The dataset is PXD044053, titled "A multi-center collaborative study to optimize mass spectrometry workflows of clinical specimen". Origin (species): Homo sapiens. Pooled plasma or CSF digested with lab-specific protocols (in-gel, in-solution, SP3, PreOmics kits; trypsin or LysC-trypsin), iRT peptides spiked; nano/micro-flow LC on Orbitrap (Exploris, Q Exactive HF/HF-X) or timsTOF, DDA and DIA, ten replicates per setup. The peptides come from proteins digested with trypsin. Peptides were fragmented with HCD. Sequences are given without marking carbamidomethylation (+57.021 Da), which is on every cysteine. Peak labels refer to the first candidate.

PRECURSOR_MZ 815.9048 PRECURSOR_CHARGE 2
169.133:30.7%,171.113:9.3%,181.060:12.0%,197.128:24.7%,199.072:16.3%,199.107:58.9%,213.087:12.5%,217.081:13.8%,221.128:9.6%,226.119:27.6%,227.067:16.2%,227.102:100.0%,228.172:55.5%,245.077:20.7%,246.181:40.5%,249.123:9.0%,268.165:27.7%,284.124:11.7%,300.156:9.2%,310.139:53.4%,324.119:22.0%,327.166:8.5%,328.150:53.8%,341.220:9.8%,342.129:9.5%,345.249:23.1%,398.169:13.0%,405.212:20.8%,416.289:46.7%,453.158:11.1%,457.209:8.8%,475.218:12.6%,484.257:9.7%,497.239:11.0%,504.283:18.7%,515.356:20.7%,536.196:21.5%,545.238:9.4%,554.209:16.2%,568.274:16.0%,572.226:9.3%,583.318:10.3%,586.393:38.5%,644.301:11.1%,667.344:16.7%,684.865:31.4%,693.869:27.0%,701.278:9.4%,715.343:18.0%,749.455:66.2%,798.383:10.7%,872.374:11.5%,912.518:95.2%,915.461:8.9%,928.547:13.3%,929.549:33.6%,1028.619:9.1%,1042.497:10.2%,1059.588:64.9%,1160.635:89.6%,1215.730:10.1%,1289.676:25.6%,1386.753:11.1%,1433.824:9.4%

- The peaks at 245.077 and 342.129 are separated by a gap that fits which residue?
  Gap: 97.052 | Match: proline (P) | Residue mass: 97.053

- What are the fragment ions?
  246.181 -> y2, 345.249 -> y3, 416.289 -> y4, 515.356 -> y5, 586.393 -> y6, 749.455 -> y7, 912.518 -> y8, 1059.588 -> y9, 1160.635 -> y10, 1289.676 -> y11, 693.869 -> y12 2+, 245.077 -> b2, 342.129 -> b3, 572.226 -> b5, 228.172 -> y2-H2O, 684.865 -> y12-H2O 2+, 227.067 -> b2-H2O, 324.119 -> b3-H2O, 453.158 -> b4-H2O, 554.209 -> b5-H2O, 701.278 -> b6-H2O, 217.081 -> a2, 171.113 -> internal AV, 199.107 -> internal PQ[+0.9840]-CO, 213.087 -> internal DP, 221.128 -> internal TF-CO, 227.102 -> internal PQ[+0.9840], 249.123 -> internal TF, 310.139 -> internal PQ[+0.9840]T-H2O, 328.150 -> internal PQ[+0.9840]T, 341.220 -> internal AVAV, 398.169 -> internal YYA, 405.212 -> internal YAVA, 475.218 -> internal PQ[+0.9840]TF, 497.239 -> internal YYAV, 545.238 -> internal FYYA

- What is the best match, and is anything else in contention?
  EDPQ[+0.9840]TFYYAVAVVK
Confidence: 0.99
Alternatives: none

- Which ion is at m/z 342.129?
  m/z 342.129 is labelled b3, which refers to the first 3 residues (EDP), charge 1+.

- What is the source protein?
  Serotransferrin (TF, P02787), residues 108 to 121.

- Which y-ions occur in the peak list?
  y2, y3, y4, y5, y6, y7, y8, y9, y10, y11 and y12.

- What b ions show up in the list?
  b2, b3 and b5.